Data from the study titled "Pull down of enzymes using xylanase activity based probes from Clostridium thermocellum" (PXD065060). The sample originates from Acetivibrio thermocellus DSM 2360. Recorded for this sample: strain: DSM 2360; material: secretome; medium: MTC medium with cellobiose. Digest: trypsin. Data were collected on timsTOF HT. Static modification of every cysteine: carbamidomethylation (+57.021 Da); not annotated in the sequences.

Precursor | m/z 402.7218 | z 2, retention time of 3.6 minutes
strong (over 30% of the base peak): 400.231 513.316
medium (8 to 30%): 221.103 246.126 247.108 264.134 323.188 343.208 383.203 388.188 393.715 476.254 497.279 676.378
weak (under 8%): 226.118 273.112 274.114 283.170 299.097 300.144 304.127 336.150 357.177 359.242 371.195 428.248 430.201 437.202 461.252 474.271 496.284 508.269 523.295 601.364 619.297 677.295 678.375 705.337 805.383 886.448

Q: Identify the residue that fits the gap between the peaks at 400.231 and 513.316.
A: That is a gap of 113.085, so it matches leucine or isoleucine (L/I) (residue mass 113.084).

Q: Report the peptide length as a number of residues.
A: Residue count: 7.

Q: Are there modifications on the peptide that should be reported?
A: No, nothing to report.

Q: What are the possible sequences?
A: QYLGPAR
Confidence: 99%
Competing matches: nothing close

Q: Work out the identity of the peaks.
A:
y5	513.316
y4	400.231
precursor-H2O^2	393.715
y3	343.208
y4-NH3	383.203
a2	264.134
y6	676.378
b3-NH3	388.188
y5-NH3	496.284
b2-H2O	274.114
internal-GPA	226.118